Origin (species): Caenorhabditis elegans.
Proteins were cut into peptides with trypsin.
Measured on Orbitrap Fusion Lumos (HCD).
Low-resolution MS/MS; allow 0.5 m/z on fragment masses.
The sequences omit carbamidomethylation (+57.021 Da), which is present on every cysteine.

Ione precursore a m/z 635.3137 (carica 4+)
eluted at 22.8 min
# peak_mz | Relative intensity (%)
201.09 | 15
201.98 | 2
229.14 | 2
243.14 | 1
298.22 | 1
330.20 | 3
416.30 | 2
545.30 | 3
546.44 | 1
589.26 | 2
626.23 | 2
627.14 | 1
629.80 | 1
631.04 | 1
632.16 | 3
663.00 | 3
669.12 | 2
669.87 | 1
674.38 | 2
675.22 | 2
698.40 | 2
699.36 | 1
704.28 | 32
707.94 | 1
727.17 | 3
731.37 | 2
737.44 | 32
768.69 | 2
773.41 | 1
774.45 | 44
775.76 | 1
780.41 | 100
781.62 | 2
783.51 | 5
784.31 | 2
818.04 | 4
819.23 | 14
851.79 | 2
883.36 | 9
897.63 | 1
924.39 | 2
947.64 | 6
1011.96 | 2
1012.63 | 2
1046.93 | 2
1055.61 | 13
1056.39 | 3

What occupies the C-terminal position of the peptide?
R = arginine.

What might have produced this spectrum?
SLEVSEEKALQREDSYEEQIR, confident

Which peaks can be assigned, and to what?
201.09  b2
330.20  b3
545.30  y4
546.44  y4 isotope
632.16  y15+++
663.00  y10++
674.38  y5
704.28  y17+++
727.17  y11++
737.44  y18+++
774.45  b7
780.41  y19+++
783.51  y12++
818.04  y20+++
819.23  y13++
883.36  y14++
924.39  y7
947.64  y15++
1011.96  y16++
1055.61  y17++

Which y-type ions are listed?
y4, y5, y7, y10, y11, y12, y13, y14, y15, y16, y17, y18, y19 and y20.

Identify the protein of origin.
Tropomyosin isoforms c/e (lev-11, Q27249), residues 178 to 198.

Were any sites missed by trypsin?
2: after K8 and R12.